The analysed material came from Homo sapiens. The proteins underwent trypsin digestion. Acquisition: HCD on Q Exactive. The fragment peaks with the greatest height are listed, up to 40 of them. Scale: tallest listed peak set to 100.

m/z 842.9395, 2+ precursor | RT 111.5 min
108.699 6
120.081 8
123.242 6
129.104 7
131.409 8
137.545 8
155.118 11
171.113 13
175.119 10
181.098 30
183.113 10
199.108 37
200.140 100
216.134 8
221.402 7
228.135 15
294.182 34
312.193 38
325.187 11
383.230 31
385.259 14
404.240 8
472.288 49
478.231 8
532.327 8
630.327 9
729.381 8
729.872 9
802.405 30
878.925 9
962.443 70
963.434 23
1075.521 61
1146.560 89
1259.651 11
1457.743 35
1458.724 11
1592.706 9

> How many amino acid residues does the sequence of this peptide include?
Residue count: 15.

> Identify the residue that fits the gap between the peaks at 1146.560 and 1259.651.
Difference 113.091, in line with leucine or isoleucine (L/I) (residue mass 113.084).

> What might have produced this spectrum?
NLPTIALC[Carbamidomethyl]NTDSPLR
Assignment confidence: almost certain
Competing matches: none found

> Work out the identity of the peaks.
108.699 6 n/a
120.081 8 n/a
123.242 6 n/a
129.104 7 n/a
131.409 8 n/a
137.545 8 n/a
155.118 11 n/a
171.113 13 int(PT-CO)
175.119 10 y1
181.098 30 int(PT-H2O)
183.113 10 n/a
199.108 37 int(PT)
200.140 100 a2
216.134 8 n/a
221.402 7 n/a
228.135 15 b2
294.182 34 int(LPT-H2O)
312.193 38 int(LPT)
325.187 11 b3
383.230 31 int(PTIA)
385.259 14 y3
404.240 8 n/a
472.288 49 y4
478.231 8 n/a
532.327 8 n/a
630.327 9 y11^2+
729.381 8 y13^2+
729.872 9 n/a
802.405 30 y7
878.925 9 n/a
962.443 70 y8
963.434 23 n/a
1075.521 61 y9
1146.560 89 y10
1259.651 11 y11
1457.743 35 y13
1458.724 11 n/a
1592.706 9 n/a

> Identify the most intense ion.
Ion: a2. m/z: 200.140. Corresponds to the first 2 residues (NL), charge 1+, minus CO.

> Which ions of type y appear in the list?
y1, y3, y4, y7, y8, y9, y10, y11 and y13.

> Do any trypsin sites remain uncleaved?
None.

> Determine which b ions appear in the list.
b2 and b3.